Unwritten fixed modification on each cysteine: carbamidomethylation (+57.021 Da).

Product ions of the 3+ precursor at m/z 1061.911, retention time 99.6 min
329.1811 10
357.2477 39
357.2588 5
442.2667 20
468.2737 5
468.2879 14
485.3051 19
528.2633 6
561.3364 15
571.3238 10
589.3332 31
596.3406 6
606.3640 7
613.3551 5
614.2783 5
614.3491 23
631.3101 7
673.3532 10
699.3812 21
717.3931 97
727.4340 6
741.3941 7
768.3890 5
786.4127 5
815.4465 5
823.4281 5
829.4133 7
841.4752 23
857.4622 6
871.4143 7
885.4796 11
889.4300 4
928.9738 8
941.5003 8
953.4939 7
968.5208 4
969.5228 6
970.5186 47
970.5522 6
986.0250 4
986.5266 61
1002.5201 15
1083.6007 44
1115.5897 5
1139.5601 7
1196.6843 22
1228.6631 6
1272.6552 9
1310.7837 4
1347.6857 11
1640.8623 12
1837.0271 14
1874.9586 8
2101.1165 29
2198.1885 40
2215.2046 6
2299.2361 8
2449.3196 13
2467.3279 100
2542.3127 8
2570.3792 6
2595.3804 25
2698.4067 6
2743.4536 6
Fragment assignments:
357.2477,y(3)
485.3051,y(4)
614.3491,y(5)
727.4340,y(6)
841.4752,y(7)
970.5186,y(8)
1196.6843,y(10)
1837.0271,y(16)
2198.1885,y(19)
2299.2361,y(20)
2467.3279,y(22)
2595.3804,y(23)
329.1811,b(3)
442.2667,b(4)
589.3332,b(5)
717.3931,b(6)
885.4796,b(8)
986.5266,b(9)
1347.6857,b(12)
1874.9586,b(17)
2101.1165,b(19)
2570.3792,b(23)
596.3406,y(5)-H2O
953.4939,y(8)-NH3
2449.3196,y(22)-H2O
571.3238,b(5)-H2O
699.3812,b(6)-H2O
968.5208,b(9)-H2O
1640.8623,b(15)-H2O
561.3364,a(5)
528.2633,int PTLSE
631.3101,int PATPYT
673.3532,int PYTPTL
Candidate peptides:
* TVQLFQPATPYTPTLSELIIENIEQPLK | near certain, 99%
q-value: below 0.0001
Observed mass: 3182.711 Da
Order not shown by the fragments: T1-Q3, P7-A8, P10-T12, P13-E17, P26-K28

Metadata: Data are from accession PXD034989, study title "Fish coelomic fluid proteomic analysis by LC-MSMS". Enzymatic digestion was performed using trypsin. Source instrument: timsTOF Pro.